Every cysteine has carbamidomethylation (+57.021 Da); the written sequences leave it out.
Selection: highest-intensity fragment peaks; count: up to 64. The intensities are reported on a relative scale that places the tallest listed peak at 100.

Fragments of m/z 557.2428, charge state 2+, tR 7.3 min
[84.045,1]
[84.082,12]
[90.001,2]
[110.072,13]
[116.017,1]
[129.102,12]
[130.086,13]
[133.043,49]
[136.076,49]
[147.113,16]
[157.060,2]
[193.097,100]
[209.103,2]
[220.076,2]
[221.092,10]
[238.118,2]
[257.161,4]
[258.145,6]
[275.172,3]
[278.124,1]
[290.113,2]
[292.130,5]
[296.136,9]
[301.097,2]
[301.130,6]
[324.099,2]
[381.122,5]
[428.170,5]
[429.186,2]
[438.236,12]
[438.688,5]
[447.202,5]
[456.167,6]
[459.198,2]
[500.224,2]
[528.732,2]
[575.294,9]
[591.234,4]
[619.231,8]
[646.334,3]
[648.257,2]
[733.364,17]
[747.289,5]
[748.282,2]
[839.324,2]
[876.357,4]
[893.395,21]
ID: GYCSAHYQK
Reliability: near certain
Elemental formula: C48H68N14O15S
Monoisotopic mass: 1112.4709 Da
Precursor mass error: +0.1 ppm
Share of listed intensity explained: 90%
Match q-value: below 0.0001
From protein: Vegetative protein (MXAN_7355, Q1CVW0)
Species: Myxococcus xanthus
Order not shown by the fragments: none
What each peak is:
[84.045,1] "imm Q-17"
[84.082,12] "imm K-17"
[90.001,2] "?"
[110.072,13] "imm H"
[116.017,1] "?"
[129.102,12] "y1-18"
[130.086,13] "y1-17"
[133.043,49] "imm C(cam)"
[136.076,49] "imm Y"
[147.113,16] "y1"
[157.060,2] "?"
[193.097,100] "a2"
[209.103,2] "int AH"
[220.076,2] "?"
[221.092,10] "b2"
[238.118,2] "?"
[257.161,4] "y2-18"
[258.145,6] "y2-17"
[275.172,3] "y2"
[278.124,1] "int SAH-18"
[290.113,2] "?"
[292.130,5] "int YQ"
[296.136,9] "int SAH"
[301.097,2] "?"
[301.130,6] "int HY"
[324.099,2] "int YC"
[381.122,5] "b3"
[428.170,5] "?"
[429.186,2] "int HYQ"
[438.236,12] "y3"
[438.688,5] "y7-17^2"
[447.202,5] "y7^2"
[456.167,6] "int CSAH"
[459.198,2] "int SAHY"
[500.224,2] "int AHYQ"
[528.732,2] "y8^2"
[575.294,9] "y4"
[591.234,4] "?"
[619.231,8] "?"
[646.334,3] "y5"
[648.257,2] "?"
[733.364,17] "y6"
[747.289,5] "?"
[748.282,2] "?"
[839.324,2] "?"
[876.357,4] "?"
[893.395,21] "y7"

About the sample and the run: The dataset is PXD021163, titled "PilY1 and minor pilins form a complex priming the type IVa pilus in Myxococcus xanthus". This sample is of Myxococcus xanthus DK 1622 origin. Sample details: strain: DK1622 derivative. Digestion enzyme: trypsin. Acquisition instrument: Q Exactive.